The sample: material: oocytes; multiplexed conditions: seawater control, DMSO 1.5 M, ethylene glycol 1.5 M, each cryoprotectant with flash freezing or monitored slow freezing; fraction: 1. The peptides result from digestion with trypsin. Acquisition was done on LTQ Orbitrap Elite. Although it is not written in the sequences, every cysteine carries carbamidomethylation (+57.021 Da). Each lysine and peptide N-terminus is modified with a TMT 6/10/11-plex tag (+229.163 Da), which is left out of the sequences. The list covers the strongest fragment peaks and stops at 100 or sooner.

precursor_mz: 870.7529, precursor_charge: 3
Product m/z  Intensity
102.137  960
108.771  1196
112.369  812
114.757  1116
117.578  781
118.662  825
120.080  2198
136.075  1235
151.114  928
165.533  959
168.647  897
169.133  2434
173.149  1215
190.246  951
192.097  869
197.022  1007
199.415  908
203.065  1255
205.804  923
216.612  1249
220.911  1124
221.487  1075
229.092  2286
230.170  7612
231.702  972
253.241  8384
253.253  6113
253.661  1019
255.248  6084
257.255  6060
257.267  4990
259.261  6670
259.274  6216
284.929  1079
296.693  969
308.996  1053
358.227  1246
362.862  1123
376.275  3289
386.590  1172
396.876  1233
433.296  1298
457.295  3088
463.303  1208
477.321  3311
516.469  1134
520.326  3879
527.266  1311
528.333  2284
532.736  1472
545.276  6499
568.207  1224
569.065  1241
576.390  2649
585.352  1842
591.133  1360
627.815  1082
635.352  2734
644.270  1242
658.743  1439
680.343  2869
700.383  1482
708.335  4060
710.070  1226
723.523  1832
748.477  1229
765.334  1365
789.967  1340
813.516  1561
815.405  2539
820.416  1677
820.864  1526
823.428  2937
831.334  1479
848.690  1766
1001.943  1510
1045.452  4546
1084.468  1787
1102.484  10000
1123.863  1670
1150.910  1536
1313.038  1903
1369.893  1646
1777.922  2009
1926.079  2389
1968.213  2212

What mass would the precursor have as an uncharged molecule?
2609.237 Da [(m/z − 1.00728) × 3].

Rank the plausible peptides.
QVAGDDDDGPVSSSLDSTDSGK (prob. 99%)

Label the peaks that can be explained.
ion	m/z
b9	1102.484
whole tag	230.170
b8	1045.452
y3	520.326
y1	376.275
b2	457.295
y6	823.428
y4	635.352
b6	815.405
b3	528.333
b4	585.352
b9-H2O	1084.468
b5	700.383
y2	433.296
b1	358.227

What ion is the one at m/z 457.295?
The peak at m/z 457.295 is the ion b2, which here means the first 2 residues (QV), charge 1+.

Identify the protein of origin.
Poly [ADP-ribose] polymerase (MGAL_10B060864, A0A8B6H758), residues 348 to 369.

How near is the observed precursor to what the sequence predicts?
The calculated m/z is 870.7521, so the error is +0.9 ppm.